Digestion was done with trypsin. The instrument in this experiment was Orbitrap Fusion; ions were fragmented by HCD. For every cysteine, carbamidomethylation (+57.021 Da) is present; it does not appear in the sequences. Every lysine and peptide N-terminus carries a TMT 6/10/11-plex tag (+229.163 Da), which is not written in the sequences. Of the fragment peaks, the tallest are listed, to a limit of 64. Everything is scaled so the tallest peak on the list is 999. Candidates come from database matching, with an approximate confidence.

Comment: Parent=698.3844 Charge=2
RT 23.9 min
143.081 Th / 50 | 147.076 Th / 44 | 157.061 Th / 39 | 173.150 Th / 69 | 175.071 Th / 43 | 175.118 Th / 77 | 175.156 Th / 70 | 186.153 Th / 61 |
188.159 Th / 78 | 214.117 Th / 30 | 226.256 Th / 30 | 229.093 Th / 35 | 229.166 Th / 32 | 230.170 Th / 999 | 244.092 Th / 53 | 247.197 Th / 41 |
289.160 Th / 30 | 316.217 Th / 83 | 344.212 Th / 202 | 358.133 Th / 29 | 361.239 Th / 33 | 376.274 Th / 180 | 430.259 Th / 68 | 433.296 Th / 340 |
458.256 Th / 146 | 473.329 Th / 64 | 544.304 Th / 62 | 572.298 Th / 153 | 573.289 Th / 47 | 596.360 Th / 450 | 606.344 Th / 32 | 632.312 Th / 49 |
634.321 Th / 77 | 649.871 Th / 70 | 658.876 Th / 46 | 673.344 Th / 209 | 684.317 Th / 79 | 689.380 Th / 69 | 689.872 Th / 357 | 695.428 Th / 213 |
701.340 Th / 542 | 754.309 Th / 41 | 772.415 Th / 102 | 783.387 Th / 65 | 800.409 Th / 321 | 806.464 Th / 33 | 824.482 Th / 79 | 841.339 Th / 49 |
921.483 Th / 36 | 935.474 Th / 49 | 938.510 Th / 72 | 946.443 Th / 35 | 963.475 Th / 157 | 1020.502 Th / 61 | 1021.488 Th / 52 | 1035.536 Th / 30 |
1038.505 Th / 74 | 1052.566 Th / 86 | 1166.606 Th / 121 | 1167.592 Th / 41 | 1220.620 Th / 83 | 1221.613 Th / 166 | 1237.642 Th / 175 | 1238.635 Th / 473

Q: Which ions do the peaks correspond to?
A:
mz,ion
376.274,y1
433.296,y2
596.360,y3
695.428,y4
938.510,y6
1052.566,y7
344.212,b1
458.256,b2
572.298,b3
701.340,b4
800.409,b5
963.475,b6
1020.502,b7
806.464,y5-H2O
921.483,y6-NH3
1035.536,y7-NH3
684.317,b4-NH3
783.387,b5-NH3
946.443,b6-NH3
316.217,a1
430.259,a2
544.304,a3
673.344,a4
772.415,a5
935.474,a6
689.380,parent-H2O++
689.872,parent-NH3++
229.093,internal NN
244.092,internal NE
358.133,internal NNE
230.170,cleaved tag

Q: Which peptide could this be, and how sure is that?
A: NNNEVYGK
Certainty: 99%
Alternatives: none in contention

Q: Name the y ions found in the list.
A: y1, y2, y3, y4, y6 and y7.